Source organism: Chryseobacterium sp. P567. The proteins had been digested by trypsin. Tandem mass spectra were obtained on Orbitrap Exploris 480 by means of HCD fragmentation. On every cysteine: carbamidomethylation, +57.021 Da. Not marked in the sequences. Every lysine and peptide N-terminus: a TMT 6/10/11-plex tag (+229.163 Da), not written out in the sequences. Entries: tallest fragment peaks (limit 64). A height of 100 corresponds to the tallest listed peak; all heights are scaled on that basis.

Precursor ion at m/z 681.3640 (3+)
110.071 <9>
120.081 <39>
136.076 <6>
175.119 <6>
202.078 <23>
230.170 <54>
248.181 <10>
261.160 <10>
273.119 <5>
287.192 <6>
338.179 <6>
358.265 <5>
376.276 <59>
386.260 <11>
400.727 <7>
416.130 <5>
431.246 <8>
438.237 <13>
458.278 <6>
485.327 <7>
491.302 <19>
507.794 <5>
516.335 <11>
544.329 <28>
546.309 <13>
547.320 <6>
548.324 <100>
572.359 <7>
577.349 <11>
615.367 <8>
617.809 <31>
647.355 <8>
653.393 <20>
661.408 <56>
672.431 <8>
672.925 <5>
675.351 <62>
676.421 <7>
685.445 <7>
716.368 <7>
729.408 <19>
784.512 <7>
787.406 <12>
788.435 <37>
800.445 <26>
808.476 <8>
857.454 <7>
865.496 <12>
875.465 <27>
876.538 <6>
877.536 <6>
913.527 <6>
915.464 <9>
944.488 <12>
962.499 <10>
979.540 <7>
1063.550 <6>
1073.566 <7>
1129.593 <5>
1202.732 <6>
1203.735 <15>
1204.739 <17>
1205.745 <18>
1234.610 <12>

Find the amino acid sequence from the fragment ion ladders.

The precursor at m/z 681.3640 with charge 3+ has a neutral mass of 2041.070 Da.

Reading from the C-terminal end, the y series starts at water plus a proton (19.018):
y1 376.276: +357.258 = K(+229.16)
y2 491.302: +115.026 = D
y3 548.324: +57.022 = G
y4 661.408: +113.084 = L/I
y5 808.476: +147.068 = F
y6 865.496: +57.020 = G
y7 979.540: +114.044 = N
MH+ minus the last y ion: 1062.54 = residues not identified by this step

b ladder (N-terminus first), start = proton (1.007):
b? 546.309: +545.302 = perhaps C(+57.02) + R, after taking off the terminal +229.16 (order unknown)
b? 675.351: +129.042 = E
b? 788.435: +113.084 = L/I
b? 875.465: +87.030 = S
b? 962.499: +87.034 = S
b? 1063.550: +101.051 = T
b? 1234.610: +171.060 = perhaps G + N (order unknown)

That gives [545.302 Da]ELSSTNGFLGDK; these steps do not settle the rest. Each L may be isoleucine.

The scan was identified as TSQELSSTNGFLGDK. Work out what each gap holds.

- (tmt)-TSQ: calculated 545.301, observed 545.302
The peptide's calculated mass is 2041.073 Da.

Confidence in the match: 0.99
Assigned peaks:
- imm(F), 120.08
- cleaved tag, 230.17
- internal FL, 261.16
- internal TNG, 273.12
- y1-H2O+, 358.27
- y1+, 376.28
- y2+, 491.30
- b3+, 546.31
- y3+, 548.32
- a4+, 647.36
- y4+, 661.41
- b4+, 675.35
- b5+, 788.44
- y5+, 808.48
- b6-H2O+, 857.45
- y6+, 865.50
- b6+, 875.47
- b7-H2O+, 944.49
- b7+, 962.50
- y7+, 979.54
- b8+, 1063.55
- b10+, 1234.61